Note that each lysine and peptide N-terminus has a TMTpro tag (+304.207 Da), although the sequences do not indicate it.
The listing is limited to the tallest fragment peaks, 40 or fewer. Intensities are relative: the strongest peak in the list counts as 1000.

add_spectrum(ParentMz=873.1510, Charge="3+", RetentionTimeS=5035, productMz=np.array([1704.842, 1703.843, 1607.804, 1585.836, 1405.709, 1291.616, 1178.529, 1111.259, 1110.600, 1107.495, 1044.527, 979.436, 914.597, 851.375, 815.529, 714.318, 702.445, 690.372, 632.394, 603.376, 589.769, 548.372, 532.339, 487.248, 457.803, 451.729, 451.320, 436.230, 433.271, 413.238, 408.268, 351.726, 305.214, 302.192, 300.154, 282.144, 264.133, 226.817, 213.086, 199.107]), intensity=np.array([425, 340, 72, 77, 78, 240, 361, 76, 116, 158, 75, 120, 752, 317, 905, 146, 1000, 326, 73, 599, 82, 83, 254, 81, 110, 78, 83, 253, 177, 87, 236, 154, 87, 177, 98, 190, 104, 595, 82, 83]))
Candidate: QVAVLVPTTLLAQQHYDNFR (confidence 99%)
Formula: C113[13C]7H190N30[15N]2O33
Mass error: -1.4 ppm
Share of listed intensity explained: 71%
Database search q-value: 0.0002
Order taken from the database: P7-L10, Y16-D17, N18-R20
Identified fragments: 199.11 = int(PT), 282.14 = int(PTT-H2O), 300.15 = int(PTT), 305.21 = intact tag, 413.24 = int(PTTL), 433.27 = b1, 436.23 = y3, 532.34 = b2, 589.77 = y9(2+), 603.38 = b3, 702.45 = b4, 714.32 = y5, 815.53 = b5, 851.38 = y6, 914.60 = b6, 979.44 = y7, 1107.50 = y8, 1178.53 = y9, 1291.62 = y10, 1703.84 = y14, 1704.84 = y14 M+1

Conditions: Protease used: trypsin. MS instrument: Orbitrap Fusion Lumos.